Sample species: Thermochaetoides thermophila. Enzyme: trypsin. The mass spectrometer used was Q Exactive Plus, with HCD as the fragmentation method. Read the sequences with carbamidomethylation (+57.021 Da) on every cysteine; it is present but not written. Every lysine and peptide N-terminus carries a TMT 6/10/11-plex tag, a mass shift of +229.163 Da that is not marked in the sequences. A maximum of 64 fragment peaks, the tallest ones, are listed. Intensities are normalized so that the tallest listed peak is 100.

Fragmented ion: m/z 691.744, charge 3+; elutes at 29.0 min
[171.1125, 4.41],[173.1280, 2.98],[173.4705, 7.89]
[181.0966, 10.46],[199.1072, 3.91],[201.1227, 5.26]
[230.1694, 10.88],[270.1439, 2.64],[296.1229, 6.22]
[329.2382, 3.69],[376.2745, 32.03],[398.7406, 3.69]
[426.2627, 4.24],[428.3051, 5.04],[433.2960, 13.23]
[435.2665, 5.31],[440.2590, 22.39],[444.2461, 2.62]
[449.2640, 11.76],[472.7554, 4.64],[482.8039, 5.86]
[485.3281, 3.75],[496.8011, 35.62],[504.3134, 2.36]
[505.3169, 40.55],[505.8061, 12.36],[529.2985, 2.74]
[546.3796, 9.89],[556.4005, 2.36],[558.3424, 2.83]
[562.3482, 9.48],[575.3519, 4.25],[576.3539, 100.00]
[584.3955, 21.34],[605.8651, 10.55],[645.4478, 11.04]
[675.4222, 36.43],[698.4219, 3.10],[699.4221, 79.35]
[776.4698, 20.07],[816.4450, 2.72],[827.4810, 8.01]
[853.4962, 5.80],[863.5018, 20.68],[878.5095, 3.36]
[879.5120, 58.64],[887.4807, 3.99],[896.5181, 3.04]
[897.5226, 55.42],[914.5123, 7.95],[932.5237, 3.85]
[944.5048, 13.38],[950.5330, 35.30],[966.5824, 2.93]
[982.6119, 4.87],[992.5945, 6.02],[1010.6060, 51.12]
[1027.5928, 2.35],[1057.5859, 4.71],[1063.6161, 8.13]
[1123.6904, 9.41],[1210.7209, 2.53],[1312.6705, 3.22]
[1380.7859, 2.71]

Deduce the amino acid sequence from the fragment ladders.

Neutral precursor mass: 2072.210 Da, from m/z 691.744 at charge 3+.

The y-ion series, read from the C-terminus, with a start of 19.018 (water plus a proton):
y1 376.2745: +357.2567 = K(+229.16)
y2 505.3169: +129.0424 = E
y3 576.3539: +71.0370 = A
y4 675.4222: +99.0683 = V
y5 776.4698: +101.0476 = T
y6 863.5018: +87.0320 = S
y7 950.5330: +87.0312 = S
y8 1063.6161: +113.0831 = L/I
Last y ion to MH+: 1009.60 = a gap, left open

b ladder, read from the N-terminal end, beginning with a proton (1.007):
b1 329.2382: +328.2309 = V with the terminal +229.16
b2 428.3051: +99.0669 = V
b3 485.3281: +57.0230 = G
b4 584.3955: +99.0674 = V
b5 699.4221: +115.0266 = D
b7 897.5226: +198.1005 = possibly P + T
b8 1010.6060: +113.0834 = L/I
b9 1123.6904: +113.0844 = L/I
b10 1210.7209: +87.0305 = S

So far the sequence reads VVGVD[198.1005]LLSSTVAEK, with masses in place of the unread parts. Mass does not tell L from I, so L stands for either.

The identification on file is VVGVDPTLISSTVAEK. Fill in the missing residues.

PT weighs 198.100, for the gap of 198.1005.
Peptide mass: 2072.213 Da (calculated).

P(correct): 99%
Peak annotations: 171.1125 is internal-VA, 173.1280 is internal-IS-CO, 181.0966 is internal-PT-H2O, 199.1072 is internal-PT, 201.1227 is internal-IS, 230.1694 is tag ion, 329.2382 is b1, 376.2745 is y1, 428.3051 is b2, 485.3281 is b3, 505.3169 is y2, 556.4005 is a4, 558.3424 is y3-H2O, 576.3539 is y3, 584.3955 is b4, 675.4222 is y4, 699.4221 is b5, 776.4698 is y5, 863.5018 is y6, 879.5120 is b7-H2O, 897.5226 is b7, 932.5237 is y7-H2O, 950.5330 is y7, 982.6119 is a8, 992.5945 is b8-H2O, 1010.6060 is b8, 1063.6161 is y8, 1123.6904 is b9, 1210.7209 is b10, 1380.7859 is b12-H2O
Looks chimeric with: MIVENAGLEGSVVIGK/3 at m/z 692.07, with 433.2960 is y2, 546.3796 is y3, 645.4478 is y4, 816.4450 is b5, 887.4807 is b6, 944.5048 is b7, 1057.5859 is b8